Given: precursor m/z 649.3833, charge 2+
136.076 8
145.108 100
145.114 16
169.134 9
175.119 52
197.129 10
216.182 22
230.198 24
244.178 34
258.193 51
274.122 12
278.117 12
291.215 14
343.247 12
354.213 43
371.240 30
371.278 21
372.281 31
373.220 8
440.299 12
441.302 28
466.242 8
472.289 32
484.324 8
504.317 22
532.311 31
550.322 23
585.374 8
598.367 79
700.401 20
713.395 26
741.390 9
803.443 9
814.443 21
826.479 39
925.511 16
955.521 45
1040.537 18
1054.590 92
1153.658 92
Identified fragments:
| m/z | ion |
|---|---|
| 145.108 | whole tag |
| 169.134 | internal-PV-CO |
| 175.119 | y_1 |
| 197.129 | internal-PV |
| 216.182 | a_1 |
| 244.178 | b_1 |
| 343.247 | b_2 |
| 354.213 | y_3-NH3 |
| 371.240 | y_3 |
| 472.289 | b_3 |
| 484.324 | y_4 |
| 585.374 | b_4 |
| 598.367 | y_5 |
| 700.401 | b_5 |
| 713.395 | y_6 |
| 814.443 | b_6 |
| 826.479 | y_7 |
| 955.521 | y_8 |
| 1054.590 | y_9 |
First choice: [iTRAQ4plex]-VVELDNIPVR (very strong)
PTMs: an iTRAQ 4-plex tag on the N-terminus | Monoisotopic mass: 1296.7523 Da | Error: -0.2 ppm | Backbone bonds with an ion: 8 of 9 | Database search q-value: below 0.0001 | Organism: Mus musculus | Stretches of unproven order: P8-V9

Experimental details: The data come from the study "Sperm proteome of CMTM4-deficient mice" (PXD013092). Organism: Mus musculus. The sample: material: sperm; itraq mix: Cmtm4 knockout and wild type. Proteins were digested with trypsin. The measurements were made on Q Exactive.